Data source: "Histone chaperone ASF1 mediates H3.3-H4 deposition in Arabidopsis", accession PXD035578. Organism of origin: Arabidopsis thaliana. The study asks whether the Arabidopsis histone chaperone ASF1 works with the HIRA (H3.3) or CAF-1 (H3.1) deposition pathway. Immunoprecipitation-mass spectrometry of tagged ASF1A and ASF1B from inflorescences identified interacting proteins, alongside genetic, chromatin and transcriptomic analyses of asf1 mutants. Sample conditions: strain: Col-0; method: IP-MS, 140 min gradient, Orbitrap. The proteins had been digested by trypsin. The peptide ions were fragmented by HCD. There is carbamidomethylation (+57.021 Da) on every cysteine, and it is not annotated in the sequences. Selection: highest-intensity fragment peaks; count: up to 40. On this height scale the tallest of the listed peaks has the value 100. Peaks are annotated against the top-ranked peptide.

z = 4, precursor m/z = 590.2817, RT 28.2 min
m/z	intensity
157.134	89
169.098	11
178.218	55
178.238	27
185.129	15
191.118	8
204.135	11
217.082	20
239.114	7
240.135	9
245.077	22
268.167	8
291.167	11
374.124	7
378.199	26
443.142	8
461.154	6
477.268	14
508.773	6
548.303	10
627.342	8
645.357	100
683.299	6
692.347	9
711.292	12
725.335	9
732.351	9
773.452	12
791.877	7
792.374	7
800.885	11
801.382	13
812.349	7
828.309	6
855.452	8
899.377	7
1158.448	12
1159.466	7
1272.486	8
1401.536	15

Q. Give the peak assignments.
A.
645.357	y7
157.134	a2
378.199	y4
245.077	internal DE
217.082	internal ES
185.129	b2
477.268	y5
801.382	y16^2+ M+1
773.452	y8
800.885	y16^2+
204.135	y2
169.098	internal PA
291.167	y3
548.303	y6
725.335	y21^3+
732.351	y15^2+
627.342	y7-H2O
268.167	internal PAV
792.374	y16-NH3^2+
239.114	internal HT
791.877	y16-H2O^2+
508.773	y10^2+
461.154	internal DEES

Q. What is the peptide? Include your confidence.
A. AIDEESLHTSSGDNEKPAVSSGK [secure]